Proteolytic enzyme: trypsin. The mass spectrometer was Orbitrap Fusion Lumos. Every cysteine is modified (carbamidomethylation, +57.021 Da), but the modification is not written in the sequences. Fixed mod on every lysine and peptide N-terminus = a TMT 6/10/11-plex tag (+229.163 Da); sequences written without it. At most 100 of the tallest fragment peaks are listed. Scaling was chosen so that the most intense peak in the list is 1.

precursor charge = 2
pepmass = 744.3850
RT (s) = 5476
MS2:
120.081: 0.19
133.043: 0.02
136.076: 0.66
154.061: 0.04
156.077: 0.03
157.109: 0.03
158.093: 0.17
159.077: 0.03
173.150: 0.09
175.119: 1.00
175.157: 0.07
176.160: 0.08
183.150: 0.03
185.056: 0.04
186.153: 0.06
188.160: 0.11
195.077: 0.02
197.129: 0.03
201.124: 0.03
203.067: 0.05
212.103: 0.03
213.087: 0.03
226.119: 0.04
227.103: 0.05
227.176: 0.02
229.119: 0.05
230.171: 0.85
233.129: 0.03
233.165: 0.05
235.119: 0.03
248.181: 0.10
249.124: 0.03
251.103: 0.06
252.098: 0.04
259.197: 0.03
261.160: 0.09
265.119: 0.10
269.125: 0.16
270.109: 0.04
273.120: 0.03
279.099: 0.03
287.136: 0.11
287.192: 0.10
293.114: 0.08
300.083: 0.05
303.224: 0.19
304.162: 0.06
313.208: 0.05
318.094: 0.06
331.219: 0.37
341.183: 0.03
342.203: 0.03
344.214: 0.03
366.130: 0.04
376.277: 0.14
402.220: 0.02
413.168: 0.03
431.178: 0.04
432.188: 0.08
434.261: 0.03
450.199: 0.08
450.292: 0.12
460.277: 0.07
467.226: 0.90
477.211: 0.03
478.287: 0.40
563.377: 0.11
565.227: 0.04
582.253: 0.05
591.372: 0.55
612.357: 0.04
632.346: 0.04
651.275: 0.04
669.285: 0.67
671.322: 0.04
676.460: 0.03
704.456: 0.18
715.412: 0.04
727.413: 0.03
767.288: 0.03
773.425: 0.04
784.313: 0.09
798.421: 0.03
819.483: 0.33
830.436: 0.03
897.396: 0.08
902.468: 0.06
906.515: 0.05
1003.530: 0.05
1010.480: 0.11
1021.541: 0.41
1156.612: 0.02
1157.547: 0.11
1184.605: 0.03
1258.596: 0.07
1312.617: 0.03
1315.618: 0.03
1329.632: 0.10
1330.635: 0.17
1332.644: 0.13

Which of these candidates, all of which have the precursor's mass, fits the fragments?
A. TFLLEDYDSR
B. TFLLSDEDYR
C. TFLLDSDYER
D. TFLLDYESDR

Which one? C, TFLLDSDYER. Number of matched b and y ions: 9 for A, 11 for B, 17 for C and 11 for D.

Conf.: 99%
Assignments:
175.119 y1
304.162 y2
467.226 y3
582.253 y4
669.285 y5
784.313 y6
897.396 y7
1010.480 y8
1157.547 y9
331.219 b1
478.287 b2
591.372 b3
704.456 b4
819.483 b5
906.515 b6
1021.541 b7
1184.605 b8
157.109 y1-H2O
158.093 y1-NH3
287.136 y2-NH3
450.199 y3-NH3
565.227 y4-NH3
651.275 y5-H2O
767.288 y6-NH3
460.277 b2-H2O
1003.530 b7-H2O
303.224 a1
450.292 a2
563.377 a3
676.460 a4
1156.612 a8
185.056 internal DS-H2O
201.124 internal LD-CO
203.067 internal DS
227.176 internal LL
229.119 internal LD
233.165 internal FL-CO
251.103 internal DY-CO
261.160 internal FL
265.119 internal YE-CO
279.099 internal DY
293.114 internal YE
300.083 internal DSD-H2O
318.094 internal DSD
342.203 internal LLD
366.130 internal SDY
431.178 internal LDSD
120.081 imm(F)
136.076 imm(Y)
230.171 whole tag